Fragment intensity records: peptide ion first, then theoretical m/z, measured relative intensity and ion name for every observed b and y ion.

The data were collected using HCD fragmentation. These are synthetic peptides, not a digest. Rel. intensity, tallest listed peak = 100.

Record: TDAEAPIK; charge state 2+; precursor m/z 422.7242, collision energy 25
147.113 -> 15 <y1+>
217.082 -> 59 <b2+>
260.197 -> 2 <y2+>
288.119 -> 8 <b3+>
314.687 -> 1 <y6++>
357.250 -> 20 <y3+>
372.200 -> 2 <y7++>
428.287 -> 29 <y4+>
557.329 -> 22 <y5+>
628.366 -> 100 <y6+>
743.393 -> 39 <y7+>

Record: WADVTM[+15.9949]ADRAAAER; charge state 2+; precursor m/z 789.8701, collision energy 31
175.119 -> 92 <y1+>
258.124 -> 11 <b2+>
373.151 -> 31 <b3+>
430.223 -> 8 <y8++>
472.219 -> 11 <b4+>
517.273 -> 18 <y5+>
554.264 -> 10 <y10++>
603.798 -> 100 <y11++>
661.312 -> 16 <y12++>
673.374 -> 54 <y6+>
696.830 -> 8 <y13++>
906.366 -> 11 <b8+>
1404.621 -> 18 <b13+>

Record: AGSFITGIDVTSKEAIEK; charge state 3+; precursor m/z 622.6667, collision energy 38
129.066 -> 37 <b2+>
147.113 -> 46 <y1+>
216.098 -> 51 <b3+>
276.155 -> 38 <y2+>
359.211 -> 5 <y6++>
363.166 -> 15 <b4+>
389.239 -> 13 <y3+>
453.251 -> 15 <y8++>
460.277 -> 36 <y4+>
476.250 -> 3 <b5+>
502.785 -> 9 <y9++>
560.298 -> 26 <y10++>
577.298 -> 3 <b6+>
589.319 -> 35 <y5+>
616.840 -> 11 <y11++>
645.351 -> 33 <y12++>
695.875 -> 43 <y13++>
717.414 -> 20 <y6+>
752.417 -> 5 <y14++>
804.446 -> 50 <y7+>
905.494 -> 100 <y8+>
1004.562 -> 36 <y9+>
1119.589 -> 61 <y10+>
1232.673 -> 4 <y11+>
1289.695 -> 15 <y12+>
1390.742 -> 16 <y13+>

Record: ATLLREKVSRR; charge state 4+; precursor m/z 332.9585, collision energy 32
173.092 -> 7 <b2+>
175.119 -> 58 <y1+>
259.164 -> 4 <y4++>
310.858 -> 4 <y7+++>
323.211 -> 18 <y5++>
348.553 -> 32 <y8+++>
386.247 -> 100 <y9+++>
387.733 -> 15 <y6++>
418.252 -> 6 <y3+>
419.930 -> 96 <y10+++>
517.320 -> 4 <y4+>
522.325 -> 6 <y8++>
578.867 -> 4 <y9++>
812.499 -> 3 <b7+>

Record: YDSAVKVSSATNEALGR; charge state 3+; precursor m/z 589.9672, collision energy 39
175.119 -> 47 <y1+>
232.140 -> 38 <y2+>
279.098 -> 56 <b2+>
345.224 -> 52 <y3+>
366.130 -> 15 <b3+>
416.262 -> 100 <y4+>
437.167 -> 12 <b4+>
536.235 -> 10 <b5+>
545.304 -> 62 <y5+>
616.833 -> 6 <y12++>
659.347 -> 71 <y6+>
760.395 -> 38 <y7+>
763.398 -> 11 <b7+>
797.391 -> 3 <b16++>
831.432 -> 16 <y8+>
850.430 -> 4 <b8+>
918.464 -> 23 <y9+>
937.463 -> 3 <b9+>
1005.496 -> 79 <y10+>
1008.500 -> 3 <b10+>
1104.564 -> 50 <y11+>
1109.547 -> 3 <b11+>
1232.659 -> 16 <y12+>

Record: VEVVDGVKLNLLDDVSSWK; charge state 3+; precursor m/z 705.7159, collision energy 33
147.113 -> 9 <y1+>
229.118 -> 100 <b2+>
328.187 -> 27 <b3+>
333.192 -> 10 <y2+>
420.224 -> 7 <y3+>
427.255 -> 1 <b4+>
507.256 -> 15 <y4+>
599.304 -> 1 <b6+>
606.325 -> 11 <y5+>
709.388 -> 17 <y12++>
721.352 -> 11 <y6+>
758.922 -> 2 <y13++>
787.433 -> 20 <y14++>
826.467 -> 1 <b8+>
836.378 -> 28 <y7+>
844.946 -> 30 <y15++>
894.481 -> 30 <y16++>
939.551 -> 2 <b9+>
944.015 -> 38 <y17++>
949.463 -> 17 <y8+>
1008.536 -> 7 <y18++>
1053.594 -> 3 <b10+>
1062.547 -> 8 <y9+>
1166.678 -> 2 <b11+>
1176.589 -> 17 <y10+>
1289.674 -> 15 <y11+>
1417.769 -> 5 <y12+>

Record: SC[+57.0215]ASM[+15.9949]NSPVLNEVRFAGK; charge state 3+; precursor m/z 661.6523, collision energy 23
147.113 -> 2 <y1+>
204.134 -> 1 <y2+>
248.070 -> 27 <b2+>
275.171 -> 1 <y3+>
319.107 -> 10 <b3+>
339.208 -> 1 <y6++>
406.139 -> 3 <b4+>
460.751 -> 2 <y8++>
517.293 -> 2 <y9++>
553.174 -> 2 <b5+>
615.354 -> 8 <y11++>
658.870 -> 9 <y12++>
667.217 -> 2 <b6+>
677.409 -> 1 <y6+>
715.891 -> 20 <y13++>
754.249 -> 1 <b7+>
789.409 -> 17 <y14++>
806.452 -> 1 <y7+>
832.925 -> 63 <y15++>
868.443 -> 100 <y16++>
890.411 -> 1 <b16++>
918.922 -> 1 <b17++>
920.495 -> 3 <y8+>
950.371 -> 1 <b9+>
1033.579 -> 2 <y9+>
1229.700 -> 1 <y11+>